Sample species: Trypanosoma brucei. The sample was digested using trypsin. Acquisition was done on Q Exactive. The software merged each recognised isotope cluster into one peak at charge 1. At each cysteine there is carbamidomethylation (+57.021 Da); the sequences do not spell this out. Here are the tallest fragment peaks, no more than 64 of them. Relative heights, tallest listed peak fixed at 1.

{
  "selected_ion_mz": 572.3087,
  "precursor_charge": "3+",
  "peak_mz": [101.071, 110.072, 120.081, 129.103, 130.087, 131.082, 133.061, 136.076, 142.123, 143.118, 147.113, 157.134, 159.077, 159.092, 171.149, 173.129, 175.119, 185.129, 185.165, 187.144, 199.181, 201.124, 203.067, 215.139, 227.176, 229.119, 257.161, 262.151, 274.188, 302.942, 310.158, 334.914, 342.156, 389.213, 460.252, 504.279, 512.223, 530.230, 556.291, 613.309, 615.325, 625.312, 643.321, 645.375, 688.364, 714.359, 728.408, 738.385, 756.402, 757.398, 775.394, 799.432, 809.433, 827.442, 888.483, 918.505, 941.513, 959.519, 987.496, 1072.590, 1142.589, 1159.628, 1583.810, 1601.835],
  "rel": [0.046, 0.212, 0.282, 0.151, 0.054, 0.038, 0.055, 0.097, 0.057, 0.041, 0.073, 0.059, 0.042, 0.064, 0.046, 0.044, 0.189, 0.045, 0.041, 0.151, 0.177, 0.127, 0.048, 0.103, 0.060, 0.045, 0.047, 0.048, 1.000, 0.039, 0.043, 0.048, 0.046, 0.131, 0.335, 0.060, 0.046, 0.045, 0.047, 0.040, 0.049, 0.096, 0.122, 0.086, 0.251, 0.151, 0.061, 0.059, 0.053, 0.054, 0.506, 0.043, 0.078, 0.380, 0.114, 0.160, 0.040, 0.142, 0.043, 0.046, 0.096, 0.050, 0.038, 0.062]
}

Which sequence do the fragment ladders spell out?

Precursor (3+) at m/z 572.3087: neutral mass 1713.904 Da.

y-ion series, C-terminus onward, starting at 19.018 (water plus a proton):
y1 175.119: +156.101 = R
y2 274.188: +99.069 = V
y3 389.213: +115.025 = D
y4 460.252: +71.039 = A
y6 688.364: +228.112 = perhaps D + L/I, or E + V, or M + P (order unknown)
y7 775.394: +87.030 = S
y8 888.483: +113.089 = L/I
y9 959.519: +71.036 = A
y10 1072.590: +113.071 = L/I
y11 1159.628: +87.038 = S
y(n) 1601.835: +442.207 = a gap, left open
MH+ - last y ion: 113.08 = L/I

From the N-terminus, the b series, with one proton (1.007) as its origin:
b2 215.139: +214.132 = perhaps L/I + T (order unknown)
b(n) 556.291: +341.152 = a gap, left open
b(n) 643.321: +87.030 = S
b(n) 756.402: +113.081 = L/I
b(n) 827.442: +71.040 = A
b(n) 1142.589: +315.147 = a gap, left open

From b 215.139, y 1601.835 and the neutral mass: 101.06 = T
From b 1142.589, y 688.364 and the neutral mass: 115.03 = D
From b 1142.589, y 460.252 and the neutral mass: 113.08 = L/I

These steps get as far as LT[gap 341.152]SLALSDLADVR, leaving the gaps open. L stands for leucine or isoleucine, which have the same mass.

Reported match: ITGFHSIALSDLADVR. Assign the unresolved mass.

- GFH: calculated 341.149, observed 341.152
Whole peptide: calculated 1713.905 Da, measured 1713.904.

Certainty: very strong, 99%
Annotation:
  110.072 immonium H
  120.081 immonium F
  131.082 TG-CO internal
  157.134 IA-CO internal
  159.077 TG internal
  173.129 SI-CO internal
  175.119 y1+
  185.129 IA internal
  187.144 a2+
  201.124 SI internal
  203.067 SD internal
  215.139 b2+
  229.119 DL internal
  257.161 y2-NH3+
  274.188 y2+
  342.156 GFH internal
  389.213 y3+
  460.252 y4+
  556.291 b5+
  615.325 a6+
  625.312 b6-H2O+
  643.321 b6+
  688.364 y6+
  728.408 a7+
  738.385 b7-H2O+
  756.402 b7+
  775.394 y7+
  809.433 b8-H2O+
  827.442 b8+
  888.483 y8+
  941.513 y9-H2O+
  959.519 y9+
  1072.590 y10+
  1142.589 b11+
  1159.628 y11+
  1583.810 y15-H2O+
  1601.835 y15+